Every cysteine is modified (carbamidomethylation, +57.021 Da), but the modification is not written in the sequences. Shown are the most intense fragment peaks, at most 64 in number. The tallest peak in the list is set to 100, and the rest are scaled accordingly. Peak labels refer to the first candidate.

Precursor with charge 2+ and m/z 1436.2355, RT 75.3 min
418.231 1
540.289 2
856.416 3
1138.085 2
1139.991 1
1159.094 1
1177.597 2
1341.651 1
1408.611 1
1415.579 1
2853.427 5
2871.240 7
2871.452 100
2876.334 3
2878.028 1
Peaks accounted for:
418.231,y4
856.416,b8
1177.597,b11-NH3
2871.452,prec
Putative peptide: DQTVLNNAPLQFGQAVGTGAGETALGDVK
ID confidence: 0.60

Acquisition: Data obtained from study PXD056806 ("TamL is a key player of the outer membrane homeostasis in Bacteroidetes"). Biological source: Flavobacterium johnsoniae. Recorded for this sample: medium: CYE medium. Peptides were produced with trypsin as the protease. Measured on timsTOF Pro.